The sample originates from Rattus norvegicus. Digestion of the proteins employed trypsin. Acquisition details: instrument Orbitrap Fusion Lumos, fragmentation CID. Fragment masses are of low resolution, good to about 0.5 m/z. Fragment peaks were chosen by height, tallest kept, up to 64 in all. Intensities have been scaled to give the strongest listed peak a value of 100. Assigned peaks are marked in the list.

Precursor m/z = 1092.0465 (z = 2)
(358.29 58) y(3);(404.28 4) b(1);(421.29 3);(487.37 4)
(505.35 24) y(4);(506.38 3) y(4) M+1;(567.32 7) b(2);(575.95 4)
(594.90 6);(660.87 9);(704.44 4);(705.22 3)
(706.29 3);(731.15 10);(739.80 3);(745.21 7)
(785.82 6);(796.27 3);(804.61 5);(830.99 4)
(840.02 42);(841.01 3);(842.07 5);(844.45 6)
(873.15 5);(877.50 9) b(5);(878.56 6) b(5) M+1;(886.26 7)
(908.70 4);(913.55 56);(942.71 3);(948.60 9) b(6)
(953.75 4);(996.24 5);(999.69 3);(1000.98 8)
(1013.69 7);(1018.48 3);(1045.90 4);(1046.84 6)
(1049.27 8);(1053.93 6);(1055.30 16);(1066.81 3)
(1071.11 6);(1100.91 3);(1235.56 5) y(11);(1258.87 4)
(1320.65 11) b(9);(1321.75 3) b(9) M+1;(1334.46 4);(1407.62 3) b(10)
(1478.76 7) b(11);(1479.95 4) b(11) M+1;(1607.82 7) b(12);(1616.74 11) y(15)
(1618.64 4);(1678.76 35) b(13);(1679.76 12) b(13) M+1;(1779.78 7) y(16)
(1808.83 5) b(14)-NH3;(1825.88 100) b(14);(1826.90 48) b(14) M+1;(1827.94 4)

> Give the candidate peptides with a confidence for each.
(tmtpro)-VYPNVAENESAEAFPLE
Estimated probability: 99%

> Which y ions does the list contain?
y3, y4, y11, y15 and y16.